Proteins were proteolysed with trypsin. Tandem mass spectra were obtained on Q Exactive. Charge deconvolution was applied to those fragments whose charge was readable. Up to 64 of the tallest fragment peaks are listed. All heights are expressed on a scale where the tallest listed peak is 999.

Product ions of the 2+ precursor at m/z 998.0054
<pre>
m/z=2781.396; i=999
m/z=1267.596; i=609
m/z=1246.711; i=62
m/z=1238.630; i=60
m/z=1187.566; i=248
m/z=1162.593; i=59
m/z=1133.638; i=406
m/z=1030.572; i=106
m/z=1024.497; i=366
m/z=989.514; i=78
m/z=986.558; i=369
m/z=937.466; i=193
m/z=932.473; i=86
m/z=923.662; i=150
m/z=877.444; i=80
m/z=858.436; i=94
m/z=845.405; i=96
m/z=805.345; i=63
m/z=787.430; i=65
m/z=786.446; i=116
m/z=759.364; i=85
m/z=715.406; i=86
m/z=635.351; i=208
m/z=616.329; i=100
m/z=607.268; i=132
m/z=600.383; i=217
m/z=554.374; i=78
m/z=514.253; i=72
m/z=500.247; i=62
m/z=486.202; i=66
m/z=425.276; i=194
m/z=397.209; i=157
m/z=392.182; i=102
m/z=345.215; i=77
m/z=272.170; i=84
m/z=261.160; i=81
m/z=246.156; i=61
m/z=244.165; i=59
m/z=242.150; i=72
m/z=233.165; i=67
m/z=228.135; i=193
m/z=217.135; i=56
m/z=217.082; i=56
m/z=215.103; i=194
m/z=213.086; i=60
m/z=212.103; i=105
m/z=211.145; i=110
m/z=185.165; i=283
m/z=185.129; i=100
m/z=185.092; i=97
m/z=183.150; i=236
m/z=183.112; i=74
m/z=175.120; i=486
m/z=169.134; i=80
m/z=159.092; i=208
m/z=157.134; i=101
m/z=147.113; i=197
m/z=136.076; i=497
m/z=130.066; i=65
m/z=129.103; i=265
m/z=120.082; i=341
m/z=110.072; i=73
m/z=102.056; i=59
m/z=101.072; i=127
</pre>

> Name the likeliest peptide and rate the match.
TDTTDSQLFSLADLQLAR (prob. 99%)

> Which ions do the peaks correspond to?
101.07 immonium Q, 120.08 immonium F, 175.12 y1, 217.08 b2, 246.16 y2, 600.38 y5, 715.41 y6, 786.45 y7, 986.56 y9, 1133.64 y10, 1246.71 y11

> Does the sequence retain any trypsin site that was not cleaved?
No missed sites.